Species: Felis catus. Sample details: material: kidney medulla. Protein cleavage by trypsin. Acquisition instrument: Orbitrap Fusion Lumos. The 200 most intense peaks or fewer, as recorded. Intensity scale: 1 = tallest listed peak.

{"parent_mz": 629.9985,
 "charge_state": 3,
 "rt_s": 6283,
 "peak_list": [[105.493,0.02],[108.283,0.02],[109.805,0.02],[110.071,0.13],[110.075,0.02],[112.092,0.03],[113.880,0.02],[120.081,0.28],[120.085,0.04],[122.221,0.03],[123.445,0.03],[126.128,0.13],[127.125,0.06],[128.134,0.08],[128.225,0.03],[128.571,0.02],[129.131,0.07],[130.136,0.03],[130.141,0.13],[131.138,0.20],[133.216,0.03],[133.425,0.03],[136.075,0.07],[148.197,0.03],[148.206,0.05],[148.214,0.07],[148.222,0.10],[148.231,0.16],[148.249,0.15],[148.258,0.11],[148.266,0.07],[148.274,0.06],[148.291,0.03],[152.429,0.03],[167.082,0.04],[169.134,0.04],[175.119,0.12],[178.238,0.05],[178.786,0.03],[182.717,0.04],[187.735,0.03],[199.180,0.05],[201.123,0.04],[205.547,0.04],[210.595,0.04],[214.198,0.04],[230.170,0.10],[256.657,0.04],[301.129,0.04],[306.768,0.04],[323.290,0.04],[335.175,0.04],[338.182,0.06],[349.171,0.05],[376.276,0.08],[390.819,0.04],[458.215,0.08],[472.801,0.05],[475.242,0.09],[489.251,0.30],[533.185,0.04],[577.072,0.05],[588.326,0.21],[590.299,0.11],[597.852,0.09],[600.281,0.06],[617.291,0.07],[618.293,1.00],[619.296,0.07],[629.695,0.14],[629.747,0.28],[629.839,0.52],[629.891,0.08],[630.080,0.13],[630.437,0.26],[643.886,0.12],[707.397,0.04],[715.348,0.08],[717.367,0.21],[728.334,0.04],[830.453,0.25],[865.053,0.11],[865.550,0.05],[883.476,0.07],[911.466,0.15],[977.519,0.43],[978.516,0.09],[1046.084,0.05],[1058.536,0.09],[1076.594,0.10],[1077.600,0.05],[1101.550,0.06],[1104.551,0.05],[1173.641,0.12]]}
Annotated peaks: 110.071 is H immonium; 120.081 is F immonium; 126.128 is tag reporter; 127.125 is tag reporter; 128.134 is tag reporter; 129.131 is tag reporter; 130.136 is tag reporter; 130.141 is tag reporter; 131.138 is tag reporter; 136.075 is Y immonium; 175.119 is y1; 230.170 is whole tag; 301.129 is int. HY; 338.182 is y2; 458.215 is y3-NH3; 475.242 is y3; 489.251 is b3; 588.326 is y4; 590.299 is a4; 600.281 is b4-H2O; 618.293 is b4; 619.296 is b4+i; 715.348 is b5; 717.367 is y5; 830.453 is y6; 883.476 is a7; 911.466 is b7; 977.519 is y7; 978.516 is y7+i; 1058.536 is b8; 1076.594 is y8; 1077.600 is y8+i; 1173.641 is y9
Matches:
1. (+229.16)-GSDEPPVFLEIHYR - 0.99
Modified residues: a TMT 6/10/11-plex tag on the N-terminus; Formula: C84[13C]4H131N20[15N]O25; Theoretical neutral mass: 1886.9730 Da; Mass error: +0.4 ppm; Explained intensity: 55%; Bonds covered: 11 of 13; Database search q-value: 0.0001; Taxon: Felis catus; Observed mass: 1886.974 Da; Order not fixed by the main ion series: G1-D3